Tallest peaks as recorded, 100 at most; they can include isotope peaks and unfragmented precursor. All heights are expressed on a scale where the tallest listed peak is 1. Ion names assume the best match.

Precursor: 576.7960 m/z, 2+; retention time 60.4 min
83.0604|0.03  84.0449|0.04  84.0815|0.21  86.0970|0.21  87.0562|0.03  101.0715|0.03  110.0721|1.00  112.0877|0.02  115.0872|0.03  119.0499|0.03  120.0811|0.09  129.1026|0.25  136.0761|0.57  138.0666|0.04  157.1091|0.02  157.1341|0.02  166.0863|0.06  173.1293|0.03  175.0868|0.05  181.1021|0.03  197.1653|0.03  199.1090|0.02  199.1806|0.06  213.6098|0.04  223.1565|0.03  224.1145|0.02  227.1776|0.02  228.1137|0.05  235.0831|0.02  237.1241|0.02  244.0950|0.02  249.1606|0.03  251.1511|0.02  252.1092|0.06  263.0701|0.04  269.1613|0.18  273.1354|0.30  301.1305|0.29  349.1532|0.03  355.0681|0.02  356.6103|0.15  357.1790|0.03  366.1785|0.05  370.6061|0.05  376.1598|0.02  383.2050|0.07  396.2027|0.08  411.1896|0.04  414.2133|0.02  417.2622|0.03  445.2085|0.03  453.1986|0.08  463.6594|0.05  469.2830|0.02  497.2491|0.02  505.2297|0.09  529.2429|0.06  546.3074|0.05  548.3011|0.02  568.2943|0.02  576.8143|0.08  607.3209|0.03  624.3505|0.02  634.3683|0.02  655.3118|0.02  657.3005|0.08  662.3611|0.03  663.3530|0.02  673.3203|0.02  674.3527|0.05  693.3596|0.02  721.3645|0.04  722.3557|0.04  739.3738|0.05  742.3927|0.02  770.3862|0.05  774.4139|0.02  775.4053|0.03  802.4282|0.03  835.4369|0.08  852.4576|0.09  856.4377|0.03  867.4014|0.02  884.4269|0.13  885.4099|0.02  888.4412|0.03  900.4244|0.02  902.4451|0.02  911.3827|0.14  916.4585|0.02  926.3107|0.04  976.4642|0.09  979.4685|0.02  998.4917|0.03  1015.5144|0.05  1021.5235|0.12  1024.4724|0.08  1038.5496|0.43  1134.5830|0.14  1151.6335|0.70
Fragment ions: y2 269.1613, y3 383.2050, y5 624.3505, y6 739.3738, y7 852.4576, y8 1015.5144, b2 301.1305, b3 414.2133, b4 529.2429, b5 657.3005, b6 770.3862, b7 884.4269, y2-H2O 251.1511, y3-NH3 366.1785, y5-NH3 607.3209, y6-H2O 721.3645, y6-NH3 722.3557, y7-NH3 835.4369, y8-NH3 998.4917, b3-H2O 396.2027, b7-NH3 867.4014, a2 273.1354, a6 742.3927, a7 856.4377, internal NH-CO 224.1145, internal DQ 244.0950, internal NH 252.1092, internal LDQ 357.1790, immonium Q-NH3 84.0449, immonium L/I 86.0970, immonium N 87.0562, immonium Q 101.0715, immonium H 110.0721, immonium Y 136.0761
Candidate sequences:
- HYLDQLNHI, 0.99
Chemical formula: C52H77N15O15 | Calculated monoisotopic mass: 1151.5724 Da | Precursor mass error: +4.4 ppm | Intensity explained: 48% | Cleavages seen: 7 of 8 | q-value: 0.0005 | Order taken from the database: H8-I9

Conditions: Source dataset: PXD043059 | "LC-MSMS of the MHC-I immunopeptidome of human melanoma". The sample was sourced from Homo sapiens. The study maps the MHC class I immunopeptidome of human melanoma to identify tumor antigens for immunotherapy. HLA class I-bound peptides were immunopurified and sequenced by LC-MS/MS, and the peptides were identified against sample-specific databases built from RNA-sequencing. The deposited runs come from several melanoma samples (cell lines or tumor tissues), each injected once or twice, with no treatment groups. The sample: extract: MHC class I immunoprecipitated peptides. Prep note: protease digestion skipped. Measurements were performed with orbitrap as the instrument.